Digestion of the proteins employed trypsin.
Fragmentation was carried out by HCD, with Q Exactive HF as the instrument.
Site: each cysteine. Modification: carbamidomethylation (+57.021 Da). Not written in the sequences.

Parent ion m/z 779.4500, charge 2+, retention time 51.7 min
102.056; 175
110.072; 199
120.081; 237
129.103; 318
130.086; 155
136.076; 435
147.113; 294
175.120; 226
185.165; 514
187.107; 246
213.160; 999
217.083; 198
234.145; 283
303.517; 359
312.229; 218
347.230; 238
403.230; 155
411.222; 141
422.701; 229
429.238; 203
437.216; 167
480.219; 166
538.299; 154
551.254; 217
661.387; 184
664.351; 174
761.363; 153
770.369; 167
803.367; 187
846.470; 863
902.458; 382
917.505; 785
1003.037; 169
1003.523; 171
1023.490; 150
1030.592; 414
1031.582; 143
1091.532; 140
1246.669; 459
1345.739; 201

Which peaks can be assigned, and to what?
102.056 -> imm. E, 129.103 -> y1-H2O, 130.086 -> y1-NH3, 147.113 -> y1, 185.165 -> a2, 187.107 -> int. VS, 213.160 -> b2, 217.083 -> int. SE, 234.145 -> y2, 312.229 -> b3, 347.230 -> y3, 429.238 -> int. LVSE, 661.387 -> y6, 846.470 -> y8, 917.505 -> y9, 1030.592 -> y10, 1246.669 -> y12, 1345.739 -> y13

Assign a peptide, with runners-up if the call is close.
VLVSELAGQSNILSK
How sure: near certain

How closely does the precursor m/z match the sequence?
Theory gives m/z 779.4460; the error is then +5.2 ppm.

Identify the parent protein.
Citramalate synthase (DFP98_102101, A0A3D9KN07, Cohnella phaseoli), residues 327 to 341 (shared; other genes: 1).

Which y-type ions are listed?
y1, y2, y3, y6, y8, y9, y10, y12 and y13.

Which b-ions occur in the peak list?
b2 and b3.